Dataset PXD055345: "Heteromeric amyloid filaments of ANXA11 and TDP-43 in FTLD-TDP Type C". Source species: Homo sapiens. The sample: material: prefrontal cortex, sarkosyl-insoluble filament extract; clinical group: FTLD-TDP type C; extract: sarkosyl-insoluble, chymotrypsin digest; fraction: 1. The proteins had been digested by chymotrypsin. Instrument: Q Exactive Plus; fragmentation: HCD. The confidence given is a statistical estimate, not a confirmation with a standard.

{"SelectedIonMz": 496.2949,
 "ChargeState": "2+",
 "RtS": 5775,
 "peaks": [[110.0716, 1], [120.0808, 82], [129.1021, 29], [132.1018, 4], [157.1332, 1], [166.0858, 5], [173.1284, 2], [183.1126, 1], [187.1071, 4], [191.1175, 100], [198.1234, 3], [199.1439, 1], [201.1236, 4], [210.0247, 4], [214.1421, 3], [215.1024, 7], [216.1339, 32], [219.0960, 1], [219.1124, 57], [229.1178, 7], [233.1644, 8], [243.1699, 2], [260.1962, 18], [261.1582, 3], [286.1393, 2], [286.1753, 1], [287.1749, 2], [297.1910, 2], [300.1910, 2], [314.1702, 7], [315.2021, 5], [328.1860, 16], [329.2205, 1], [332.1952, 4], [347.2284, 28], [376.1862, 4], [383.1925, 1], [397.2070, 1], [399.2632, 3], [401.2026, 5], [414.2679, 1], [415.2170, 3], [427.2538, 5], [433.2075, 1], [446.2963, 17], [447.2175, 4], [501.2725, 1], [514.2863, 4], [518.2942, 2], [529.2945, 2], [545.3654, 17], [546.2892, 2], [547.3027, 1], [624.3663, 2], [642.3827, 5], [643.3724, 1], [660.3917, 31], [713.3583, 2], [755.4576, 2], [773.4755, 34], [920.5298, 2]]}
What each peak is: 132.1018 y1 | 260.1962 y2 | 347.2284 y3 | 446.2963 y4 | 545.3654 y5 | 660.3917 y6 | 773.4755 y7 | 219.1124 b2 | 332.1952 b3 | 546.2892 b5 | 243.1699 y2-NH3 | 329.2205 y3-H2O | 642.3827 y6-H2O | 755.4576 y7-H2O | 191.1175 a2 | 518.2942 a5 | 187.1071 int(VS) | 198.1234 int(SK-H2O) | 199.1439 int(VV) | 201.1236 int(LD-CO) | 215.1024 int(DV) | 216.1339 int(SK) | 229.1178 int(LD) | 233.1644 int(FL-CO) | 261.1582 int(FL) | 286.1753 int(VVS) | 297.1910 int(VSK-H2O) | 314.1702 int(DVV) | 315.2021 int(VSK) | 328.1860 int(LDV) | 376.1862 int(FLD) | 401.2026 int(DVVS) | 414.2679 int(VVSK) | 427.2538 int(LDVV) | 120.0808 imm F
Possible identities:
* AFLDVVSKL: 0.99
PTMs: none; Mass error: +0.3 ppm; Intensity explained: 86%; Observed mass: 990.575 Da